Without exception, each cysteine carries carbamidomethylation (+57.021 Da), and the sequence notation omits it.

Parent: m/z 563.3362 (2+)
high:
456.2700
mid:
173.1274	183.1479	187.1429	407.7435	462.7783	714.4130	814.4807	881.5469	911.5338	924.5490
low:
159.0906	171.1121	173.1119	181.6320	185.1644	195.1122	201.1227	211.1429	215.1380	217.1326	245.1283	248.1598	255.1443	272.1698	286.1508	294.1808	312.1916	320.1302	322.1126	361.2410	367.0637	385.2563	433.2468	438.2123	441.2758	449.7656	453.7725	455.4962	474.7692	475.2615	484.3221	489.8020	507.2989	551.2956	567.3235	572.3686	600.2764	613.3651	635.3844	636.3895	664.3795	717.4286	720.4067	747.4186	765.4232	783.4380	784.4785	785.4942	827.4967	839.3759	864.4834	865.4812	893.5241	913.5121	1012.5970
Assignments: 159.0906 -> immonium W, 187.1429 -> a2, 195.1122 -> internal PP, 215.1380 -> b2, 248.1598 -> y2, 294.1808 -> b3-H2O, 312.1916 -> b3, 361.2410 -> y3, 407.7435 -> y7++, 438.2123 -> internal PPGW, 456.2700 -> y8++, 551.2956 -> internal PPGWI, 567.3235 -> internal PGWII, 664.3795 -> internal PPGWII, 717.4286 -> y6, 747.4186 -> b7-H2O, 765.4232 -> b7, 814.4807 -> y7, 893.5241 -> y8-H2O, 911.5338 -> y8
Suggested sequence: ITPPGWIITK (99%)
Modifications: none
Formula: C55H88N12O13
Cleavages seen: 5 of 9
Protein: Rhomboid-type serine protease 2 (RBD2, Q12270)
Observed mass: 1124.658 Da
Order taken from the database: I1-T2, G5-I7, T9-K10

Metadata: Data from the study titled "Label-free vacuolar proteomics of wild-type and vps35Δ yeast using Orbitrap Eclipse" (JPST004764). The material is from Saccharomyces cerevisiae. Vacuole isolation from stationary-phase cells; digestion with the Preomics iST kit; label-free DDA on an Orbitrap Eclipse with FAIMS (-45/-65 V); Proteome Discoverer search against UniProt yeast, 1% FDR. Recorded for this sample: strain: BY4741; material: isolated vacuoles; genotype: vps35 deletion; time: stationary phase. The peptides come from proteins digested with trypsin. Instrument and fragmentation method: Orbitrap Eclipse, HCD.